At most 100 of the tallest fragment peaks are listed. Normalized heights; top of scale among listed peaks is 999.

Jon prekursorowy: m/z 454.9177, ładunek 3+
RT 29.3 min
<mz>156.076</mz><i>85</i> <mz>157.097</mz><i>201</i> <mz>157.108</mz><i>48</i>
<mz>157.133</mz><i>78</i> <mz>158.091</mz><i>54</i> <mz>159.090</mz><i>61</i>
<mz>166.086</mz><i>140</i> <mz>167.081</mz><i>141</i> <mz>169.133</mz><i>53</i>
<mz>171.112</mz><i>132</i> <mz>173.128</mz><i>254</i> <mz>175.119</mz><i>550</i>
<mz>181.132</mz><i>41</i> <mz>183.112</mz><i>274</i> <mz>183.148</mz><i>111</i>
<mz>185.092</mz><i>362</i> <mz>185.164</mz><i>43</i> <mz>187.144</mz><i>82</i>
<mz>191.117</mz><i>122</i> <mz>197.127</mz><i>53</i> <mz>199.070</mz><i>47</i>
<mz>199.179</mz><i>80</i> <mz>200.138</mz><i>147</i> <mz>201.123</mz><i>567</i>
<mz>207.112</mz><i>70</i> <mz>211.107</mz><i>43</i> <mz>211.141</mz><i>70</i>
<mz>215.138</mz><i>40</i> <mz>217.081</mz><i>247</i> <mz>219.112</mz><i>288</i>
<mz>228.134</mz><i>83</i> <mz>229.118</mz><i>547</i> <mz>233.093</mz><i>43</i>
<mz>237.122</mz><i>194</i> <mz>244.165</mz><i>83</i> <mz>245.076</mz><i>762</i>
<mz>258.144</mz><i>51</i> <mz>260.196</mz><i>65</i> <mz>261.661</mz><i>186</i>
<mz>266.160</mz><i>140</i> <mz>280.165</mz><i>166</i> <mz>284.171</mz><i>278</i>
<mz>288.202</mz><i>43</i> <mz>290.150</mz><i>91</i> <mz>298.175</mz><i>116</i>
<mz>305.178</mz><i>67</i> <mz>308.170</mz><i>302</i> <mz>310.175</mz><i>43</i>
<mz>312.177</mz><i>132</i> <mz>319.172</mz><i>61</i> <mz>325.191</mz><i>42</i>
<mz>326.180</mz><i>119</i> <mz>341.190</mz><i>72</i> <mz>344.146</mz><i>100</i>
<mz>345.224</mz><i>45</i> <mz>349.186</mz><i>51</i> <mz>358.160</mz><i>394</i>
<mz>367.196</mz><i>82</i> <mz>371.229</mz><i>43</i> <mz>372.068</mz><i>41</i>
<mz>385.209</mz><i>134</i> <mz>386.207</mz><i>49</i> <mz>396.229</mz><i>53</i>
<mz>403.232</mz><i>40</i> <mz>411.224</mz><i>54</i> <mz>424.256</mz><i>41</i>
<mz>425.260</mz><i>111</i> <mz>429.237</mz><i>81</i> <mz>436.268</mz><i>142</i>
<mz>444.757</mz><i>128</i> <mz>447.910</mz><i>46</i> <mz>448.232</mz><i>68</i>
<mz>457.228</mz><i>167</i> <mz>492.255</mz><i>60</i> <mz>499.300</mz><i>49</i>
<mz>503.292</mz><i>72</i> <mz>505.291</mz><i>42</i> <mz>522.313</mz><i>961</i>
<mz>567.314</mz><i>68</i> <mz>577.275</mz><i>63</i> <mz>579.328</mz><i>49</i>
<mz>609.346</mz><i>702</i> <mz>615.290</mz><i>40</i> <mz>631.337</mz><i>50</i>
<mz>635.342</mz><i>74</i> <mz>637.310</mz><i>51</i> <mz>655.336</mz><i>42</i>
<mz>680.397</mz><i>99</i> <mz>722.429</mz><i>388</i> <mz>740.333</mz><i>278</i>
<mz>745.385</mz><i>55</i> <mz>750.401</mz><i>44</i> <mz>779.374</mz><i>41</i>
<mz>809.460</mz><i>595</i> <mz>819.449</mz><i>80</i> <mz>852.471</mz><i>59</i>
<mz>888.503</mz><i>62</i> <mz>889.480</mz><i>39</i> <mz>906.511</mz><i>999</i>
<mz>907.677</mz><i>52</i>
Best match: IDEVPSLSPLHR (secure)
Elemental formula: C60H99N17O19
Calculated monoisotopic mass: 1361.7303 Da
Precursor mass error: +0.7 ppm
Share of listed intensity explained: 63%
Cleavages seen: 10 of 11
Measured neutral mass: 1361.731 Da
Fragment matches: 906.511: y8 | 522.313: y4 | 245.076: internal-DE | 609.346: y5 | 809.460: y7 | 201.123: a2 | 175.119: y1 | 229.118: b2 | 358.160: b3 | 722.429: y6 | 185.092: internal-PS | 217.081: internal-DE-CO | 157.097: internal-PS-CO | 261.661: y4^2 | 457.228: b4 | 280.165: internal-PSL-H2O | 167.081: internal-PS-H2O | 385.209: internal-PSLS | 312.177: y2 | 444.757: y8-H2O^2 | 298.175: internal-PSL | 425.260: y3 | 183.148: internal-PL-CO | 344.146: internal-DEV | 429.237: a4 | 503.292: y9^2 | 211.141: internal-PL | 305.178: y5^2 | 888.503: y8-H2O | 158.091: y1-NH3 | 197.127: internal-VP | 396.229: y7-H2O^2 | 169.133: internal-VP-CO | 157.108: y1-H2O | 211.107: b2-H2O | 505.291: y4-NH3 | 889.480: y8-NH3

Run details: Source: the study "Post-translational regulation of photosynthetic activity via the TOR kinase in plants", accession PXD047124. Taxonomy: Nicotiana benthamiana. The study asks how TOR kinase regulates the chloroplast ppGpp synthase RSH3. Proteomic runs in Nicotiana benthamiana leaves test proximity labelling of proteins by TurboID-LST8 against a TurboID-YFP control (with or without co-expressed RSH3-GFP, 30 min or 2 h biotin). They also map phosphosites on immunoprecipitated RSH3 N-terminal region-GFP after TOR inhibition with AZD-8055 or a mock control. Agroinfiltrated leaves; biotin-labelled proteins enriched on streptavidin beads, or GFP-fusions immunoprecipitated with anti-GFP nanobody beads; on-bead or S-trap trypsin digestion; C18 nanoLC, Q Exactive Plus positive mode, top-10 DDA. The protease here was trypsin. Fragmented by HCD.